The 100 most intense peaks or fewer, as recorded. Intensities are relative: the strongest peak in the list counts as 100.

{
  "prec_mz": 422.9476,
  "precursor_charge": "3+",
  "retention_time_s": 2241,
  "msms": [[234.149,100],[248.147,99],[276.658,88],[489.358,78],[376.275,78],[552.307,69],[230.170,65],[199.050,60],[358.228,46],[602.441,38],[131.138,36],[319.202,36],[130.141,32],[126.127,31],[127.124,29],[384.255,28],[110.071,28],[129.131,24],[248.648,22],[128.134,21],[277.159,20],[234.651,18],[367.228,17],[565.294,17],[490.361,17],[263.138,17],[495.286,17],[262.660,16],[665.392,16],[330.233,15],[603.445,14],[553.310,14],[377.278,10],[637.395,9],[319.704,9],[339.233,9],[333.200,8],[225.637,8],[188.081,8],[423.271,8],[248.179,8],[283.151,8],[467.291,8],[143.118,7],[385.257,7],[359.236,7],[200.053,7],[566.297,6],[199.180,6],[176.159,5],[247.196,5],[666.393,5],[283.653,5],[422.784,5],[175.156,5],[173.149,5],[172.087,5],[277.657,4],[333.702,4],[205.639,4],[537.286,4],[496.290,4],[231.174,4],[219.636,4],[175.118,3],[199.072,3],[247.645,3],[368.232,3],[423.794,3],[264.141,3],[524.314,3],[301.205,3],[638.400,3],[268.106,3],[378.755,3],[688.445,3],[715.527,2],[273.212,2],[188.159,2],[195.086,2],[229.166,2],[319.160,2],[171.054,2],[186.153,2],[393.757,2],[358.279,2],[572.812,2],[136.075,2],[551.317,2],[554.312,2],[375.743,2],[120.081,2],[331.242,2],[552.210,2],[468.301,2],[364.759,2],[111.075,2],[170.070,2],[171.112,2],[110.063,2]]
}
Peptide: [TMT6plex]-QHGIILK[TMT6plex] - almost certain, 98%
PTMs: a TMT 6/10/11-plex tag on the N-terminus and a TMT 6/10/11-plex tag on K7 | Molecular formula: C53[13C]8H105N13[15N]2O13 | Monoisotopic mass: 1265.8225 Da | Precursor mass error: -1.2 ppm | Matched intensity: 65% | Bond coverage: 6 of 6 | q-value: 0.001 | Observed mass: 1265.821 Da | Order not shown by the fragments: none
What each peak is: [(376.275, "y1 +K[TMT6plex]"), (489.358, "y2 +L"), (602.441, "y3 +I"), (715.527, "y4 +I"), (358.228, "b1 +[TMT6plex]-Q"), (495.286, "b2 +H"), (248.147, "b2^2"), (552.307, "b3 +G"), (276.658, "b3^2"), (665.392, "b4 +I"), (333.200, "b4^2"), (330.233, "a1"), (467.291, "a2"), (524.314, "a3"), (637.395, "a4"), (143.118, "int GI-28"), (171.112, "int GI"), (195.086, "int HG"), (110.071, "imm. H"), (230.170, "whole tag"), (126.127, "reporter"), (127.124, "reporter"), (128.134, "reporter"), (129.131, "reporter"), (130.141, "reporter"), (131.138, "reporter"), (111.075, "imm. H 13C"), (231.174, "whole tag 13C"), (248.648, "b2^2 13C"), (277.159, "b3^2 13C"), (333.702, "b4^2 13C"), (377.278, "y1 13C"), (490.361, "y2 13C"), (496.290, "b2 13C"), (553.310, "b3 13C"), (554.312, "b3 13C2"), (603.445, "y3 13C"), (638.400, "a4 13C"), (666.393, "b4 13C")]

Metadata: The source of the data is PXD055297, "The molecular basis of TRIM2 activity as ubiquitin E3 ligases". Organisms in this study: Homo sapiens and Mus musculus. Conditions of this sample: method: TMT isobaric labelling, high pH reversed-phase fractionation, nanoLC-MS/MS DDA; fraction: fraction 3. Enzyme used for proteolysis: trypsin. Fragmented using HCD.